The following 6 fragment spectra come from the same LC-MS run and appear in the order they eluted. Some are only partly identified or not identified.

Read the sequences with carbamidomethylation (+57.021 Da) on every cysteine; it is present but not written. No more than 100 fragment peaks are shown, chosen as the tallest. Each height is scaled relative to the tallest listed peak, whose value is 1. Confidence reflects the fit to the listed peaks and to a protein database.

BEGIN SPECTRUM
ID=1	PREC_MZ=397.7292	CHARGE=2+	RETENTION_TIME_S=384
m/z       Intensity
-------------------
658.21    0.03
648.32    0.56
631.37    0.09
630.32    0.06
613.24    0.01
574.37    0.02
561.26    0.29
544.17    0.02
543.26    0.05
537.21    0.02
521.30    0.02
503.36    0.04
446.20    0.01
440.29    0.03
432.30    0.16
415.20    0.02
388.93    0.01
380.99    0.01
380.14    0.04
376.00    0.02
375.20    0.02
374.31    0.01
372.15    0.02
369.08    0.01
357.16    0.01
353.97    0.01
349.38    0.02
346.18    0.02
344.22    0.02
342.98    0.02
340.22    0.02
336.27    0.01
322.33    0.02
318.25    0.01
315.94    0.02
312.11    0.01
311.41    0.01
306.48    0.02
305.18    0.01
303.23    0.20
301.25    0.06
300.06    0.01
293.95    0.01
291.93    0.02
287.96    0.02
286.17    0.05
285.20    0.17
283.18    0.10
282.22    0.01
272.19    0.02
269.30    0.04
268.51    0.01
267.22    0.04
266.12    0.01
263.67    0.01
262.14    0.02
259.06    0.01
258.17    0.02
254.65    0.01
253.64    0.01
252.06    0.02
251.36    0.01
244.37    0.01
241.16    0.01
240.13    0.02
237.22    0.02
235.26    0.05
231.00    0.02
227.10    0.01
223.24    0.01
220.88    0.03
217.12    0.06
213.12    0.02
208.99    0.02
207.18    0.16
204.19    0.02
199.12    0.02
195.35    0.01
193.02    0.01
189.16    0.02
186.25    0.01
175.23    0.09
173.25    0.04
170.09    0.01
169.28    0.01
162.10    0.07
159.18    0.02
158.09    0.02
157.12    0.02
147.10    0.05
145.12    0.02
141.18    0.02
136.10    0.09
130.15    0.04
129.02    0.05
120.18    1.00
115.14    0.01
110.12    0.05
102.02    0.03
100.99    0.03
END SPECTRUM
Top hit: YGASLRK (confidence 0.30)
Marked peaks:
y1-18 129.02
y1 147.10
y2-18 285.20
y2 303.23
y4 503.36
y5 574.37
b6-18 630.32
y6 631.37
b6 648.32

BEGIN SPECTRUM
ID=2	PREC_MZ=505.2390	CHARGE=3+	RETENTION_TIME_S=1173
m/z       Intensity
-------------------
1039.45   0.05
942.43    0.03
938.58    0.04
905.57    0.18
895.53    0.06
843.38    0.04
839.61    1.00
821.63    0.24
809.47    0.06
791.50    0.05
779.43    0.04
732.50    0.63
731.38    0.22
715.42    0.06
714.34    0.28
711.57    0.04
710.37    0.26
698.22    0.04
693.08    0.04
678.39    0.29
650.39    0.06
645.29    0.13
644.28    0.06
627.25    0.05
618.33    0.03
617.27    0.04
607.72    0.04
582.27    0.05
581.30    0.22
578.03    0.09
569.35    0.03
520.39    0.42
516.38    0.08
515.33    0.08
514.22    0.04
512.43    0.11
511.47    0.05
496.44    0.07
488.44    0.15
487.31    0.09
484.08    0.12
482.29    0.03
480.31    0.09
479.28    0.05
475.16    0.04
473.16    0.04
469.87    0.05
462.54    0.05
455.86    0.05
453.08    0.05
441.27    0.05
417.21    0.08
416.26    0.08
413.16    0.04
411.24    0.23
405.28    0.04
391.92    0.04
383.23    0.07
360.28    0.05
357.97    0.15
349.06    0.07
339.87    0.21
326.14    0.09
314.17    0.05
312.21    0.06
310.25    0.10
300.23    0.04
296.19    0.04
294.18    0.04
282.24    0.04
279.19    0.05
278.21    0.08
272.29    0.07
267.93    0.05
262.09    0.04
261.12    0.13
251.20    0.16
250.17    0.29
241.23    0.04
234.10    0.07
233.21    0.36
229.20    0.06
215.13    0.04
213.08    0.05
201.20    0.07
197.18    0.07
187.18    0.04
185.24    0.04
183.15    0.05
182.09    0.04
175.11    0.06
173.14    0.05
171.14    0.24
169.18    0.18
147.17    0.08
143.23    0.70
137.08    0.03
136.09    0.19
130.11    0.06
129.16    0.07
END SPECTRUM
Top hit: M(+15.99)IVDPVEPHGEM(+15.99)K (confidence 0.98)
PTMs: oxidation on M1 and oxidation on M12 | From protein: Transcription intermediary factor 1-beta (TRIM28, Q13263) | Taxon: Homo sapiens
Marked peaks:
y1 147.17
a2 233.21
b2 261.12
y2 294.18
y6^2 357.97
b3 360.28
b4 475.16
y4 480.31
y9^2 520.39
y10^2 578.03
y5 617.27
y6 714.34
y6 iso1 715.42
y7 843.38
y8 942.43
y9 1039.45

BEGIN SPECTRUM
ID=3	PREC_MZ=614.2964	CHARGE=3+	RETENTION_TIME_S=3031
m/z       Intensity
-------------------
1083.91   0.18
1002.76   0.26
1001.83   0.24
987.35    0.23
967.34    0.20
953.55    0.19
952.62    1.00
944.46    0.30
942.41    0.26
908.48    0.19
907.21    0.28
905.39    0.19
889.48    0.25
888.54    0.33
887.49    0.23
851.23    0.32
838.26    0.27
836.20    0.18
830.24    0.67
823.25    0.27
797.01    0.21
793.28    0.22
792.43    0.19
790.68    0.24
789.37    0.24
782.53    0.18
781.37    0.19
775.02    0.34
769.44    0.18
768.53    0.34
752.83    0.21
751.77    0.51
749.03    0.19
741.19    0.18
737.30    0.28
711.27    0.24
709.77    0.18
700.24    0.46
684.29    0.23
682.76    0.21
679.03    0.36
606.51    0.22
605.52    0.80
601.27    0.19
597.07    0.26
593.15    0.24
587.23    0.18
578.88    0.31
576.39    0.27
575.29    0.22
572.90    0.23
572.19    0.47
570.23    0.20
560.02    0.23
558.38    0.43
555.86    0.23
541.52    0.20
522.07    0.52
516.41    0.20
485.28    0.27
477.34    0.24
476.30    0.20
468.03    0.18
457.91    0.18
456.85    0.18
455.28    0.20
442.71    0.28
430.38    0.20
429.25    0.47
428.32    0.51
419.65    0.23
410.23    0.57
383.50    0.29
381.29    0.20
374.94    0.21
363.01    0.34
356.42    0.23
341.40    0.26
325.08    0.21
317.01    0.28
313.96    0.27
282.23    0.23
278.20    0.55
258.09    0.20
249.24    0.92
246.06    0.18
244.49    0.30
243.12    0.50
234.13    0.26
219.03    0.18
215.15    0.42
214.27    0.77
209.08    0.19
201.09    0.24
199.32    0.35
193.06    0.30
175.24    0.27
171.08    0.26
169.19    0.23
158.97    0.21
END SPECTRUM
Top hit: no confident match

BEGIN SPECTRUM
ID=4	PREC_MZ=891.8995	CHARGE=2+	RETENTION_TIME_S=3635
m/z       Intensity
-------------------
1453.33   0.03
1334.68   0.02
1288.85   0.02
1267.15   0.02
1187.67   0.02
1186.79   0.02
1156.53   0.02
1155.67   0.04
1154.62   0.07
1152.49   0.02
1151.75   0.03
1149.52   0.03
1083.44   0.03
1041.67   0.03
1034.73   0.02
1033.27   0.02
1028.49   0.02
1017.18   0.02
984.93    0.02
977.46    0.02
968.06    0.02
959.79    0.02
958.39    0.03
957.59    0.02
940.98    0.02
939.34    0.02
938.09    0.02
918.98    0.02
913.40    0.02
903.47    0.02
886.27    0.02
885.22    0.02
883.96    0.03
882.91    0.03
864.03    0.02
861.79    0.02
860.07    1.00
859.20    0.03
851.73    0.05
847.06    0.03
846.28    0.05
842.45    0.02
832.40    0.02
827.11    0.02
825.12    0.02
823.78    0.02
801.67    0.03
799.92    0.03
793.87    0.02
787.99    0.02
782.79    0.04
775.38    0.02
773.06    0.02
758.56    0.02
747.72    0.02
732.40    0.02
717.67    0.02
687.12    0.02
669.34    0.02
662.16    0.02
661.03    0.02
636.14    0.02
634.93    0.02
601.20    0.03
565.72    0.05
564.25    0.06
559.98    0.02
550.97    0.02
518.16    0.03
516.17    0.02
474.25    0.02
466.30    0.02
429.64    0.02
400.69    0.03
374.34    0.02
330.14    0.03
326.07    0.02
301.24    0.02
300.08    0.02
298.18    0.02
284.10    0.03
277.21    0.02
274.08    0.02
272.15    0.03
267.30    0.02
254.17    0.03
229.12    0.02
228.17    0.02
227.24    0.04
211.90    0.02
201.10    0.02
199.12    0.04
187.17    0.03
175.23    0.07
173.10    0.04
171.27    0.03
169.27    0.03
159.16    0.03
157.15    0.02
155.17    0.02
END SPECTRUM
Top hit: unidentified

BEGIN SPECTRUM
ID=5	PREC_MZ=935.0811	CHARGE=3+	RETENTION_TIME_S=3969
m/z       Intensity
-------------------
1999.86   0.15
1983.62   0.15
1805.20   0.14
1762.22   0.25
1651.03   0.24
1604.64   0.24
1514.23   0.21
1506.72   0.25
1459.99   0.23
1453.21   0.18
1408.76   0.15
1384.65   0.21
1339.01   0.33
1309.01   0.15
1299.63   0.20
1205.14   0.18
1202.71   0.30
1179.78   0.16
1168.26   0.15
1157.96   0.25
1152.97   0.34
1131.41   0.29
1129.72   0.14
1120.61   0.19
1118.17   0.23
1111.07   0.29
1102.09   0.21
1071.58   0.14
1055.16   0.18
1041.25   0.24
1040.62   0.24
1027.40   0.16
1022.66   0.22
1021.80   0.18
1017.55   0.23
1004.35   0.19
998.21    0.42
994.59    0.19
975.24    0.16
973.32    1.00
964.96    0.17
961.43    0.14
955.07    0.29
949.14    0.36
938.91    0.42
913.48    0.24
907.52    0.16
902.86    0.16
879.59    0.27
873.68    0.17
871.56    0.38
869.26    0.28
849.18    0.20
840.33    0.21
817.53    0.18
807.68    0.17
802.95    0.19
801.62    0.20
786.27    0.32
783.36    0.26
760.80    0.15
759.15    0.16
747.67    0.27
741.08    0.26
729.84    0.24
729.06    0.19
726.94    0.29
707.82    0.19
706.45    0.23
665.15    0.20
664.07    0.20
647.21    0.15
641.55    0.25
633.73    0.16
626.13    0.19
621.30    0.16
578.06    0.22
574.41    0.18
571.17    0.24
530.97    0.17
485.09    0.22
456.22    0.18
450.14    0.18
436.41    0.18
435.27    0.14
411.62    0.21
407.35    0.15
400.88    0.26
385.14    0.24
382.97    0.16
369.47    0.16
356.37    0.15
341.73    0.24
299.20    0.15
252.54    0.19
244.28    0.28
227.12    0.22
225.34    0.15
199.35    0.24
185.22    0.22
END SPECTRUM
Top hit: unidentified

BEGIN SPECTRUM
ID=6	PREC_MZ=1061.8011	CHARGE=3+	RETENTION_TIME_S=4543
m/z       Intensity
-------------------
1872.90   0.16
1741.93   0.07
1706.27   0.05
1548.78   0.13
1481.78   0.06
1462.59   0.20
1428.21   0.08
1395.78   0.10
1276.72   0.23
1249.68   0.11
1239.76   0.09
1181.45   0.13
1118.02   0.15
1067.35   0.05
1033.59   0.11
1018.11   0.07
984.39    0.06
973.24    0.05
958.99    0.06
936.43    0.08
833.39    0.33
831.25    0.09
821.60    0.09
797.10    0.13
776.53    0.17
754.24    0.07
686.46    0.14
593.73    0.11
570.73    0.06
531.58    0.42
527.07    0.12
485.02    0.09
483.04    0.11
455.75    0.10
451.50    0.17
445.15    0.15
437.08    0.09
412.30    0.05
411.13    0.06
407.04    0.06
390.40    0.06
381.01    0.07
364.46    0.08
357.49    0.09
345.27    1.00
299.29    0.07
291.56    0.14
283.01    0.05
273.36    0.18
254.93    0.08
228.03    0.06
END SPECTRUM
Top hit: not identified

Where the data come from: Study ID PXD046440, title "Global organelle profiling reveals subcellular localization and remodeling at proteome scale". Species in the dataset: Homo sapiens and Human coronavirus OC43. The study maps the subcellular location of human proteins by immuno-capture of organelles and subcellular structures from HEK293 cells carrying CRISPR-introduced endogenous tags, followed by mass spectrometry. It also profiles how protein localization changes after infection with coronavirus OC43. A centrifugation-based nuclear/organelle/cytosol fractionation complements the immunoprecipitations. Experimental condition: strain: HEK293; material: cells. Protease: trypsin. Instrument = Orbitrap Fusion Lumos; fragmentation = HCD. MS2 resolution: low (0.5 m/z tolerance).